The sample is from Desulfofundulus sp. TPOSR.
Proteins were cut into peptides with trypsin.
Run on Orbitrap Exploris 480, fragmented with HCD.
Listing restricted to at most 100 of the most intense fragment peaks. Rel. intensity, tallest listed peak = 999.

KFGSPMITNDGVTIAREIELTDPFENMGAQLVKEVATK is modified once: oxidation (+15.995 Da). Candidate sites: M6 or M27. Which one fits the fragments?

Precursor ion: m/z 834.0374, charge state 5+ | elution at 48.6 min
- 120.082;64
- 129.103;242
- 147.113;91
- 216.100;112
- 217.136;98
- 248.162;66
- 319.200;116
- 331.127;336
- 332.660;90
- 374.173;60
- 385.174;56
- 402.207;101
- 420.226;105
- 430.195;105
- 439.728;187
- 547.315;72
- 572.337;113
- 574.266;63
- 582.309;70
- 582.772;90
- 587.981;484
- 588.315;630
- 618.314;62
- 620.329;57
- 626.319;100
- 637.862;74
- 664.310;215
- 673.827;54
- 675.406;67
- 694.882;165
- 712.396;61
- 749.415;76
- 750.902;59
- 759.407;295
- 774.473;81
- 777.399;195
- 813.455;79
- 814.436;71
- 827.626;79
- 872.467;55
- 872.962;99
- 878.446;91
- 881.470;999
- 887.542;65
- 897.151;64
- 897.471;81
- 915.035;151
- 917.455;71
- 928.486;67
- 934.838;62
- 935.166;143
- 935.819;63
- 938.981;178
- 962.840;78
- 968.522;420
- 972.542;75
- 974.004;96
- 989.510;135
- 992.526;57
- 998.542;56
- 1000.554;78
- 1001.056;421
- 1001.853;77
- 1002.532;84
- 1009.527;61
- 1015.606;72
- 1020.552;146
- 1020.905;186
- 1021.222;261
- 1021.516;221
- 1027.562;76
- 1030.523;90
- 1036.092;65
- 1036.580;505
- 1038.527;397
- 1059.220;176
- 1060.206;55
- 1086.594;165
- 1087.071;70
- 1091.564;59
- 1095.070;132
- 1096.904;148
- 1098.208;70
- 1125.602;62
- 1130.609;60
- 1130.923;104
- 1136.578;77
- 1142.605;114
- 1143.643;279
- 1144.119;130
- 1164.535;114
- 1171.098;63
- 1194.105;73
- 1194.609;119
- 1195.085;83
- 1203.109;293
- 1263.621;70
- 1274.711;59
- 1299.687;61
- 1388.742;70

The location is M6: KFGSPM[Oxidation]ITNDGVTIAREIELTDPFENMGAQLVKEVATK. The assignment to M6 agrees with y16+++ at 587.981, y16++ at 881.470 and y26+++ at 968.522, while the assignment to M27 does not.

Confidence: 90%
Fragment matches: {"120.08": "imm(F)", "129.10": "y1-H2O", "147.11": "y1", "216.10": "int TN", "248.16": "y2", "319.20": "y3", "331.13": "int TND", "332.66": "b6++", "374.17": "int PFE", "402.21": "b4-H2O", "420.23": "b4", "439.73": "b8++", "547.32": "y5", "572.34": "y11++", "574.27": "b11-NH3++", "582.77": "b11++", "587.98": "y16+++", "588.32": "y16+++ 13C", "626.32": "y17+++", "637.86": "y12++", "664.31": "b6", "673.83": "b13-H2O++", "675.41": "y6", "694.88": "y13++", "750.90": "y14-NH3++", "759.41": "y14++", "774.47": "y7", "777.40": "b7", "872.47": "y16-H2O++", "872.96": "y16-NH3++", "878.45": "b8", "881.47": "y16++", "887.54": "y8", "897.15": "y24+++", "917.46": "b17++", "928.49": "b9-CH4SO", "934.84": "y25+++", "935.17": "y25+++ 13C", "938.98": "y17++", "968.52": "y26+++", "974.00": "b18++", "989.51": "y18++", "1015.61": "y9", "1020.55": "y28+++", "1038.53": "b19++", "1095.07": "b20++", "1096.90": "y30+++", "1136.58": "b21-H2O++", "1164.54": "b11", "1194.11": "b22-H2O++", "1194.61": "b22-NH3++", "1203.11": "b22++", "1263.62": "b12", "1274.71": "y12", "1388.74": "y13"}